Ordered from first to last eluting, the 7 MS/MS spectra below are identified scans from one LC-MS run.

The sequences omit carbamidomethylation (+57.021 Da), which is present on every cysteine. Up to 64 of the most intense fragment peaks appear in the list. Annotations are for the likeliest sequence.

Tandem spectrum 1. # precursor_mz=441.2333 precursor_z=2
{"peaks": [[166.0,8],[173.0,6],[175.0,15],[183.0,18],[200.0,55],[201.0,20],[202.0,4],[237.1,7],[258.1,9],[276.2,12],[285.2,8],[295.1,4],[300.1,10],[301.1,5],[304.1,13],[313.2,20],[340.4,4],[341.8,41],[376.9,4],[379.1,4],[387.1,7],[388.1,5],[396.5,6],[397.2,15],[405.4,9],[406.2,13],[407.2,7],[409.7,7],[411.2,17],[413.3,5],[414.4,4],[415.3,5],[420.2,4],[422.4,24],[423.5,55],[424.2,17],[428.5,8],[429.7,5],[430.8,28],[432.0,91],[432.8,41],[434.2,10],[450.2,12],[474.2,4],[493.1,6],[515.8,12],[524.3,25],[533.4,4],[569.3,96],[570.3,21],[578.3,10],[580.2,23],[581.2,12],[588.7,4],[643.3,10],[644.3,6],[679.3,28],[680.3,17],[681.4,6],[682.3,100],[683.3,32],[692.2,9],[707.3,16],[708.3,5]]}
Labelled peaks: 175.0 y1 | 304.1 y2 | 569.3 y4 | 682.3 y5 | 341.8 y5++ | 200.0 b2 | 313.2 b3 | 450.2 b4 | 578.3 b5 | 707.3 b6 | 183.0 b2-NH3 | 295.1 b3-H2O | 679.3 a6 | 570.3 y4 isotope | 683.3 y5 isotope | 708.3 b6 isotope
Proposed peptides:
- AQLHQER 99%
Chemical formula: C36H60N14O12

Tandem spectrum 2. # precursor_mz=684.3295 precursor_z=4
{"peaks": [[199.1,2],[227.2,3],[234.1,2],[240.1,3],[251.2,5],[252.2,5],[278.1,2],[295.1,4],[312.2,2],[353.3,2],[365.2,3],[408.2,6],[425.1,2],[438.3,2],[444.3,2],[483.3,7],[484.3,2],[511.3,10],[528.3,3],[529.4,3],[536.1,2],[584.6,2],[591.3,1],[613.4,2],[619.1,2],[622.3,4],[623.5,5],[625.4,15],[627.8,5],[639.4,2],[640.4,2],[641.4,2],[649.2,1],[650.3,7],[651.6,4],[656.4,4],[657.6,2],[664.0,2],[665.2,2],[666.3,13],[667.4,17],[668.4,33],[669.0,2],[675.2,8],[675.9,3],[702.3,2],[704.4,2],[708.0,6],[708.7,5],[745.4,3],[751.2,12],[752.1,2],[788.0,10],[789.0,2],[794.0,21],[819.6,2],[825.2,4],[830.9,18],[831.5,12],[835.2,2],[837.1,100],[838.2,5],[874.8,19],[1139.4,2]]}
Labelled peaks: 708.0 b12++ | 825.2 b14++ | 675.2 b17+++ | 408.2 y3-NH3 | 751.2 y19-H2O+++
Proposed peptides:
- VRPLSREITM[Oxidation]SQAYQNMCAGMFK 85%
Chemical formula: C115H188N34O35S4 | Source protein: N-alpha-acetyltransferase 35, NatC auxiliary subunit (Naa35, Q6DKG0) | Protein positions: 569-591 | Species: Rattus norvegicus

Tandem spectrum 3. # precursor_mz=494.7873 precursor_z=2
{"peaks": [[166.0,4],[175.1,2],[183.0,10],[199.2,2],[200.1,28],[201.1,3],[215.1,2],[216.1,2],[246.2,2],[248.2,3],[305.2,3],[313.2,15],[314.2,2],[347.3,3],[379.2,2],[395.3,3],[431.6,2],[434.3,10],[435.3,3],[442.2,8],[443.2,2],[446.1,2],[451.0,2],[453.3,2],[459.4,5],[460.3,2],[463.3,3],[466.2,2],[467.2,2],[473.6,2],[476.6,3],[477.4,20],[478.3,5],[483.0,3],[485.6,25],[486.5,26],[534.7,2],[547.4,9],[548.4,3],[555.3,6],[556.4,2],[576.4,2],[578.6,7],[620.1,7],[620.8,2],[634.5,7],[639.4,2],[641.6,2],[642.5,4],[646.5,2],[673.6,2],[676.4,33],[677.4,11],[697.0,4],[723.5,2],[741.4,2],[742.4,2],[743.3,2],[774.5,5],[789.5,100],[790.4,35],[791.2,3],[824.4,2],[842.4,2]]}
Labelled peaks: 248.2 y2 | 347.3 y3 | 434.3 y4 | 547.4 y5 | 676.4 y6 | 789.5 y7 | 200.1 b2 | 313.2 b3 | 442.2 b4 | 555.3 b5 | 642.5 b6 | 741.4 b7 | 842.4 b8 | 183.0 b2-NH3 | 723.5 b7-H2O | 485.6 p-H2O++ | 435.3 y4 isotope | 443.2 b4 isotope | 548.4 y5 isotope | 556.4 b5 isotope | 677.4 y6 isotope | 790.4 y7 isotope
Proposed peptides:
- AQLELSVTK 99%
Chemical formula: C43H77N11O15 | Source protein: Ciliary rootlet coiled-coil, rootletin (Crocc, A0A8I5ZN13) | Protein positions: 720-728 | Species: Rattus norvegicus

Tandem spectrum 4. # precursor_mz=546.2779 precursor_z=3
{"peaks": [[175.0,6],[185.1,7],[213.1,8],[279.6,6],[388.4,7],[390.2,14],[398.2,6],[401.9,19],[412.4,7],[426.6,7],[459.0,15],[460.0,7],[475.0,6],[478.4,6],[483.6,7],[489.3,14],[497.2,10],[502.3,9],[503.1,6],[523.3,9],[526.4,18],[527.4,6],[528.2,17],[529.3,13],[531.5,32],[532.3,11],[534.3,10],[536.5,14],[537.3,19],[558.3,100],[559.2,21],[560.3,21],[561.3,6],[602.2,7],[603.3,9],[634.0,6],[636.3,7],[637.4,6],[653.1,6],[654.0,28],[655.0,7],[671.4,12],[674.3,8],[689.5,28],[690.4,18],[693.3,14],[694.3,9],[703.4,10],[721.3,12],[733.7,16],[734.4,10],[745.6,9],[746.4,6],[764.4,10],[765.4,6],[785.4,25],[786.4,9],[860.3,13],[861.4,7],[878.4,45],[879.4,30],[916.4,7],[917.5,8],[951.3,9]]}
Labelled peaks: 671.4 y6 | 785.4 y7 | 916.4 y8 | 459.0 y8++ | 733.7 y12++ | 721.3 b6 | 426.6 b7++ | 703.4 b6-H2O | 531.5 b9-H2O++ or y9-H2O++ | 558.3 y5 or b5 | 786.4 y7 isotope
Proposed peptides:
- GIKQMYMNLPQGEK 99%
Chemical formula: C71H117N19O21S2

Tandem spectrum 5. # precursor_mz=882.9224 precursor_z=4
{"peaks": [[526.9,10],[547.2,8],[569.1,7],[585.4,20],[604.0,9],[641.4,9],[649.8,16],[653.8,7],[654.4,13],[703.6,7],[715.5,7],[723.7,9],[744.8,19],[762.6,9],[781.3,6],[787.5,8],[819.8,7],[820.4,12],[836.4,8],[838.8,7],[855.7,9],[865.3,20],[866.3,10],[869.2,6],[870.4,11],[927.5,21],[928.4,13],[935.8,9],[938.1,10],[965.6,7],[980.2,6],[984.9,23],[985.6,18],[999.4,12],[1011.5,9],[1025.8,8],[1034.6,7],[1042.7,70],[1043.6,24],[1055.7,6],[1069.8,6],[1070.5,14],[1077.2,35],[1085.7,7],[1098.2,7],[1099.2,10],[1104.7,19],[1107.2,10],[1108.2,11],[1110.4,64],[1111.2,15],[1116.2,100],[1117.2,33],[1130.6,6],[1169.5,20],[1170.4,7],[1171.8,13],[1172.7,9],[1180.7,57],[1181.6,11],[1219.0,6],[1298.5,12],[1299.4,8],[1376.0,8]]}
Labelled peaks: 569.1 y5 | 836.4 y8 | 965.6 y9 | 547.2 y10++ | 604.0 y11++ | 762.6 y14++ | 927.5 y17++ | 984.9 y18++ | 1042.7 y19++ | 1116.2 y20++ | 1180.7 y21++ | 787.5 y21+++ | 1110.4 y30+++ | 1070.5 b10 | 1169.5 b11 | 1298.5 b12 | 649.8 b12++ | 1077.2 b19++ | 855.7 b23+++ | 1376.0 b25++ | 1107.2 y20-H2O++ | 585.4 b6 or b11++ | 1170.4 b11 isotope | 1299.4 b12 isotope
Proposed peptides:
- SIVNNGHSFNVEFDDSQDFAVLKEGPLSGSYR 99%
Chemical formula: C155H230N42O53 | Source protein: Carbonic anhydrase 2 (Ca2, P27139) | Protein positions: 58-89 | Species: Rattus norvegicus

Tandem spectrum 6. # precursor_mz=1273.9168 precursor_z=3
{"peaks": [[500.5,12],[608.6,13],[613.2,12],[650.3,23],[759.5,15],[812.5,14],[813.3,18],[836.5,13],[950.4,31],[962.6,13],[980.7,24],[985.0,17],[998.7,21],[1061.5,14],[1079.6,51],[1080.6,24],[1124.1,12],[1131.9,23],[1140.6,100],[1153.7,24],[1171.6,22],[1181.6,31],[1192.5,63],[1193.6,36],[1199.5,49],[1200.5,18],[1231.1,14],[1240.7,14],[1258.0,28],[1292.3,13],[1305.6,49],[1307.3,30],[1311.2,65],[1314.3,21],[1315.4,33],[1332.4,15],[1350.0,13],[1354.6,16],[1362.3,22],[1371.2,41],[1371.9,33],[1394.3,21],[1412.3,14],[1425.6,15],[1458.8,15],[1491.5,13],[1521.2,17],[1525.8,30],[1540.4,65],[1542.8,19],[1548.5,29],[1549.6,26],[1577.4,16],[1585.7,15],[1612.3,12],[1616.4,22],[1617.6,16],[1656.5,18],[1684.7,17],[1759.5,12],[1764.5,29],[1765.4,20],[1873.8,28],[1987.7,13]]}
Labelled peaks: 650.3 y5 | 836.5 y7 | 950.4 y8 | 1079.6 y9 | 1192.5 y10 | 1305.6 y11 | 1491.5 y12 | 1548.5 y13 | 1140.6 y19++ | 1311.2 y22++ | 812.5 b7 | 1199.5 b11 | 1425.6 b13 | 1540.4 b14 | 1258.0 b22++ | 1371.2 b24++ | 1585.7 b28++ | 1061.5 y9-H2O | 1362.3 b24-H2O++ | 1684.7 b30-H2O++ | 1171.6 a11 | 1080.6 y9 isotope | 1193.6 y10 isotope | 1200.5 b11 isotope | 1549.6 y13 isotope
Proposed peptides:
- FLHTALESVSNPEDPECESEGWLLENSVSETWK 90%
Chemical formula: C167H247N41O60S | Source protein: Peripherin-2 (Prph2, P17438) | Protein positions: 285-317 | Species: Rattus norvegicus

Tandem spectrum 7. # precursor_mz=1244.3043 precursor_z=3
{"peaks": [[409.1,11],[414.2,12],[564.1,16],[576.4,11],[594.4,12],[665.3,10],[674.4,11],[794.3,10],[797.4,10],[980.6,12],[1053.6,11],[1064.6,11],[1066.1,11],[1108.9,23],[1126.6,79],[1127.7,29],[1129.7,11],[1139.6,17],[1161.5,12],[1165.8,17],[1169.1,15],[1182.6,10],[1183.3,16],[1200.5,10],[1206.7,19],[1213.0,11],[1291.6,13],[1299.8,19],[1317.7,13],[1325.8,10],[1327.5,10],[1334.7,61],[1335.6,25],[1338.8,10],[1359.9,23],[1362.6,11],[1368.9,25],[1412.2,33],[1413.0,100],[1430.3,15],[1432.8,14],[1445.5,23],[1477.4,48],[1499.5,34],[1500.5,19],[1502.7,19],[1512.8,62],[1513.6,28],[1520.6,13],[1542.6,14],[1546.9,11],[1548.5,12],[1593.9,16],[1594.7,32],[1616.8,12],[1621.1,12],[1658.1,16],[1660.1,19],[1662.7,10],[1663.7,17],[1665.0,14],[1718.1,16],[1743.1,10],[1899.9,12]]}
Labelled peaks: 1126.6 y11 | 1499.5 y14 | 1662.7 y15 | 1334.7 y24++ | 1413.0 y26++ | 1512.8 y28++ | 1594.7 y29++ | 1660.1 y30++ | 1362.6 b13 | 1325.8 y24-H2O++ | 1477.4 b14 or y27++ | 1500.5 y14 isotope
Proposed peptides:
- ALIDMYAEGVADLDEIVLHYPYIPPGEKEASLAK 90%
Chemical formula: C171H264N38O53S | Source protein: Glutathione S-transferase alpha-3 (Gsta3, P04904) | Protein positions: 90-123 | Species: Rattus norvegicus

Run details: Sample from Rattus norvegicus. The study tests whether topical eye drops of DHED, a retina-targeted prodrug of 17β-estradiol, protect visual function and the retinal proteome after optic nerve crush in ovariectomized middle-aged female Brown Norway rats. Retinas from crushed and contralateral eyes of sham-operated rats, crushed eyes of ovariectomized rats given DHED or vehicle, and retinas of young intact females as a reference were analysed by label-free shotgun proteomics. Sample conditions: strain: Brown Norway; material: retina. The digest was prepared with trypsin. Mass spectrometer used: LTQ Orbitrap Velos. Fragment tolerance: 0.5 m/z.